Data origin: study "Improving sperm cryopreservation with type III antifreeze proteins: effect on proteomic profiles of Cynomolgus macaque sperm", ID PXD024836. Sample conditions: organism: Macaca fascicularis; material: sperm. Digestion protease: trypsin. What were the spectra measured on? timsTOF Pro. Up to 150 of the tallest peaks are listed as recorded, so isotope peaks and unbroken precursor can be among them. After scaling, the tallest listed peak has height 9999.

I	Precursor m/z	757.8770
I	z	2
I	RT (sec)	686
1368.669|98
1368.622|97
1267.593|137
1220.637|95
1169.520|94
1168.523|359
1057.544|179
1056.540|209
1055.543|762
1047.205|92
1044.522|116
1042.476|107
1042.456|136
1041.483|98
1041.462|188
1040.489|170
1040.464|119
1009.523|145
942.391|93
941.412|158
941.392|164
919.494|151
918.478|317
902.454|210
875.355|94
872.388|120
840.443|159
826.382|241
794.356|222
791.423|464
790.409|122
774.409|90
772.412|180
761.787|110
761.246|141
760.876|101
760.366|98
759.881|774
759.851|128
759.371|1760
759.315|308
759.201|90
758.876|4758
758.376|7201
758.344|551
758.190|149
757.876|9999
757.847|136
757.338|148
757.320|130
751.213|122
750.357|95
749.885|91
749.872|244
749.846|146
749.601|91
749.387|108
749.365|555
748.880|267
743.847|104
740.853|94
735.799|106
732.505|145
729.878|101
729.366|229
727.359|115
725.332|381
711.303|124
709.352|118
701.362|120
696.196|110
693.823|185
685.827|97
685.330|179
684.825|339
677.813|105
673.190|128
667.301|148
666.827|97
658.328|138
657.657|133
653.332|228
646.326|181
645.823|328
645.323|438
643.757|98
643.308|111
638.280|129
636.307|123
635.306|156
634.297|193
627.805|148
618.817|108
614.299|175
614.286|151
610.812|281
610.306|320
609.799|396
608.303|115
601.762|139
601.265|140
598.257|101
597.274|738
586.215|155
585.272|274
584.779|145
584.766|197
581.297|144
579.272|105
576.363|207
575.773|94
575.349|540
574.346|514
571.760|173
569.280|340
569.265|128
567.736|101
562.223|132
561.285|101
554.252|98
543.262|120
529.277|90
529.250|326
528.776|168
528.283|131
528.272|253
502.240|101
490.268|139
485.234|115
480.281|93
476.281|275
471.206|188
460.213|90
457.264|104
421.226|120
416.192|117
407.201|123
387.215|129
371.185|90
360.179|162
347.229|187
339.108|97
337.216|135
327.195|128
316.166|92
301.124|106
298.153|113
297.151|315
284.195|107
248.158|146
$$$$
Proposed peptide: GPAAYHQTDVQVTK (prob. 99%)
Monoisotopic mass: 1513.7525 Da
Explained intensity: 69%
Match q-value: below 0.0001
Precursor neutral mass: 1513.739 Da
Cleavage: one end was not made by the enzyme
Peak identities:
757.88	prec^2
758.38	prec^2+i
758.88	prec^2+2i
759.37	prec^2+3i
1055.54	y9
597.27	b6
749.37	prec-NH3^2
574.35	y5
645.32	y11^2
609.80	y10^2
725.33	b7
1168.52	b11
569.28	a6
684.83	b13^2
645.82	y11^2+i
610.31	y10^2+i
918.48	y8
297.15	b4
610.81	y10^2+2i
585.27	b11^2+i
748.88	prec-H2O^2
826.38	b8
729.37	y13^2
1056.54	y9+i
584.77	b11^2
634.30	b12^2
471.21	b9^2
347.23	y3
646.33	y11^2+2i
772.41	y7-H2O
685.33	b13^2+i
1057.54	y9+2i
1040.49	b10
941.41	b9
248.16	y2
1267.59	b12
528.28	y9^2
790.41	y7
298.15	b4+i
749.39	prec-H2O^2+i
579.27	b6-H2O
457.26	y4-H2O
1368.67	b13
685.83	b13^2+2i
575.77	b11-H2O^2
1169.52	b11+i
460.21	b5